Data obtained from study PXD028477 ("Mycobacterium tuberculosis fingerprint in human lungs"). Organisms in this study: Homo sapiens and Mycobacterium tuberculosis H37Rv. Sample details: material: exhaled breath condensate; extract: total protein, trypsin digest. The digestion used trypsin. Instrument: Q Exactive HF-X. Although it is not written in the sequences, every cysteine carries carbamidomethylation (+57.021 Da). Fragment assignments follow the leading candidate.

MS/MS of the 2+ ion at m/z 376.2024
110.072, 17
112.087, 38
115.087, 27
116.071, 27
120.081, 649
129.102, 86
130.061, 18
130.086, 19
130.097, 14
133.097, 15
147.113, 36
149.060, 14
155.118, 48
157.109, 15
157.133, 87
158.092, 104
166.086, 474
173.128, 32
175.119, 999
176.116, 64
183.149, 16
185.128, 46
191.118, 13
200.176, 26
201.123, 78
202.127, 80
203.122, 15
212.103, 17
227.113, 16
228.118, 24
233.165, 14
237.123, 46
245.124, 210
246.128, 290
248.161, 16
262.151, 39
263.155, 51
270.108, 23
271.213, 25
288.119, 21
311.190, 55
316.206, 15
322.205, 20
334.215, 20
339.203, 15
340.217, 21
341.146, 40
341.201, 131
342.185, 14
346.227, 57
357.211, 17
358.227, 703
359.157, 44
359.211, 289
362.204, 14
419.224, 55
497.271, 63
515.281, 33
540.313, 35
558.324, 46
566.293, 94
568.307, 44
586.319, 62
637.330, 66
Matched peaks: 166.086 (y(1)+ +F); 237.123 (y(2)+ +A); 357.211 (b(3)+ +KVE); 515.281 (b(5)+ +GT); 586.319 (b(6)+ +A); 339.203 (b(3)-H2O+); 497.271 (b(5)-H2O+); 568.307 (b(6)-H2O+); 200.176 (a(2)+); 558.324 (a(6)+); 270.108 (EGT-H2O internal); 288.119 (EGT internal); 359.157 (EGTA internal); 120.081 (imm. F)
Putative IDs: {"KVEGTAF": "80%"}
Precursor neutral mass: 750.390 Da